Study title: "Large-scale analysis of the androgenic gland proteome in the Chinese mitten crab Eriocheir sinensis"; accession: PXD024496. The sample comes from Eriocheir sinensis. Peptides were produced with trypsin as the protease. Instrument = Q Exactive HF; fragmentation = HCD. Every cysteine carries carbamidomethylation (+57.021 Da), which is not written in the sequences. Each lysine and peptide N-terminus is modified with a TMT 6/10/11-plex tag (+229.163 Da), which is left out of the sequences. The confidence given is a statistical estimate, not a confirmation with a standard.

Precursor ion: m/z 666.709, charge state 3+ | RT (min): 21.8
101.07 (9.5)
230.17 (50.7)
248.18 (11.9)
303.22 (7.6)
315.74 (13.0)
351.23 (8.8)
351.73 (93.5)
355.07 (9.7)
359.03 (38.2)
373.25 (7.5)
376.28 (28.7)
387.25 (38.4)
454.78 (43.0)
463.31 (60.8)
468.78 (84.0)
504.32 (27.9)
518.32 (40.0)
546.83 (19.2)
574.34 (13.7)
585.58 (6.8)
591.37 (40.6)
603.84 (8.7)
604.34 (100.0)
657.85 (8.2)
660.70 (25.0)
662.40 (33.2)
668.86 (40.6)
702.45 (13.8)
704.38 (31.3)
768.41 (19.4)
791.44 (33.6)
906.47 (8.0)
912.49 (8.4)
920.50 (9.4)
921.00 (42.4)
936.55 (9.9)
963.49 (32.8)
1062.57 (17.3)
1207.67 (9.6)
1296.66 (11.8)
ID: KDAYVGDEAQSK [99%]
Mods: only the fixed ones | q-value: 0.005 | Specificity: one end was not made by the enzyme | Residues whose order the peaks leave open: K1-D2
Assigned peaks: 101.07 is imm. Q, 230.17 is tag ion, 351.73 is b2++, 376.28 is y1, 387.25 is b3++, 463.31 is y2, 468.78 is b4++, 518.32 is b5++, 546.83 is b6++, 574.34 is y3-NH3, 591.37 is y3, 604.34 is b7++, 660.70 is p-H2O+++, 662.40 is y4, 668.86 is b8++, 702.45 is b2, 704.38 is b9++, 768.41 is b10++, 791.44 is y5, 906.47 is y6, 936.55 is b4, 963.49 is y7, 1062.57 is y8, 1207.67 is b7, 1296.66 is y10